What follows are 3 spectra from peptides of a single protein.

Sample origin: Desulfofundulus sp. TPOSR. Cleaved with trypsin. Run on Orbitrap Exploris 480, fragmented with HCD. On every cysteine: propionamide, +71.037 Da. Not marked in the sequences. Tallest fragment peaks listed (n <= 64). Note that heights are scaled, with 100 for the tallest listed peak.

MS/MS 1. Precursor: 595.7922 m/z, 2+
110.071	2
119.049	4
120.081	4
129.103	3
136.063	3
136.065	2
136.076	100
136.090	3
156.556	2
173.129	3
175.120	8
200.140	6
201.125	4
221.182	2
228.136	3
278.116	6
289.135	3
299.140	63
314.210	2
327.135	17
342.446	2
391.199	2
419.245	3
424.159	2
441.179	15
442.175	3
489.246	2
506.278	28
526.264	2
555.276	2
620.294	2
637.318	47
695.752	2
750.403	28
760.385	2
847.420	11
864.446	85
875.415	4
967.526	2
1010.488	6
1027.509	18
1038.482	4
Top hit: YYNLMSLMR - 99%
Identified fragments: 136.076 immonium Y, 173.129 internal-SL-CO, 175.120 y1+, 200.140 internal-NL-CO, 201.125 internal-SL, 228.136 internal-NL, 278.116 internal-YN, 289.135 y2-NH3+, 299.140 a2+, 327.135 b2+, 391.199 internal-YNL, 419.245 y3+, 441.179 b3+, 489.246 y4-NH3+, 506.278 y4+, 620.294 y5-NH3+, 637.318 y5+, 750.403 y6+, 847.420 y7-NH3+, 864.446 y7+, 1010.488 y8-NH3+, 1027.509 y8+

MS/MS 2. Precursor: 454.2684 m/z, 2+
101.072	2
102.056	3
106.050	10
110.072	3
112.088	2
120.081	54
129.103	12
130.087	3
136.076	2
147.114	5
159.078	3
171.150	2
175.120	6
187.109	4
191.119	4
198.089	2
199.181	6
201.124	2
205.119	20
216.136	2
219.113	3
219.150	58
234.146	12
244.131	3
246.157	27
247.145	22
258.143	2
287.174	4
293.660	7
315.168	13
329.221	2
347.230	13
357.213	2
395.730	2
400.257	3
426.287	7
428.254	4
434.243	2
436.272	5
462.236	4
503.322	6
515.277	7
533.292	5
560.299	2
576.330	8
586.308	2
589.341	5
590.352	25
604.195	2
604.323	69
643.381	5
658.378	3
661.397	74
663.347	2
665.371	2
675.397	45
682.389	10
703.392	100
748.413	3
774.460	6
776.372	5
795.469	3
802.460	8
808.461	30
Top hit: VFASGVISK - 99%
Identified fragments: 120.081 immonium F, 129.103 y1-H2O+, 130.087 y1-NH3+, 147.114 y1+, 159.078 internal-AS, 191.119 internal-FA-CO, 201.124 internal-IS, 216.136 y2-H2O+, 219.113 internal-FA, 219.150 a2+, 234.146 y2+, 244.131 internal-SGV, 247.145 b2+, 315.168 internal-ASGV, 329.221 y3-H2O+, 347.230 y3+, 357.213 internal-SGVI, 395.730 y8-H2O++, 434.243 a5+, 462.236 b5+, 503.322 y5+, 590.352 y6+, 643.381 y7-H2O+, 661.397 y7+, 808.461 y8+

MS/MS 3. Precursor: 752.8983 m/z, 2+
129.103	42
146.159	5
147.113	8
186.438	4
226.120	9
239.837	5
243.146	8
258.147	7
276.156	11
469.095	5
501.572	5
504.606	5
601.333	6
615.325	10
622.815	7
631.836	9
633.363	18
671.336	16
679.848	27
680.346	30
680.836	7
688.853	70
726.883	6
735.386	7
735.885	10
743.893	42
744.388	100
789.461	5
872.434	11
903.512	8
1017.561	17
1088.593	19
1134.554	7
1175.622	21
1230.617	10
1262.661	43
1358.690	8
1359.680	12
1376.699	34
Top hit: KNSSANNRPFLEK - 99%
Identified fragments: 129.103 y1-H2O+, 147.113 y1+, 226.120 b2-NH3+, 243.146 b2+, 258.147 y2-H2O+, 276.156 y2+, 615.325 b11++, 631.836 y11++, 633.363 y5+, 671.336 b12-NH3++, 679.848 b12++, 680.346 y12-NH3++, 688.853 y12++, 743.893 parent-H2O++, 744.388 parent-NH3++, 789.461 y6+, 872.434 b8+, 903.512 y7+, 1017.561 y8+, 1088.593 y9+, 1175.622 y10+, 1262.661 y11+, 1358.690 b12+, 1359.680 y12-NH3+, 1376.699 y12+

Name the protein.
DUF262 domain-containing protein (SAMN02745219_00395, A0A1M6BD35, Desulfofundulus thermosubterraneus).

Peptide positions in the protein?
VFASGVISK (292-300), YYNLMSLMR (334-342), KNSSANNRPFLEK (507-519).

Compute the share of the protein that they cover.
5% of the protein: 31 of 564 residues.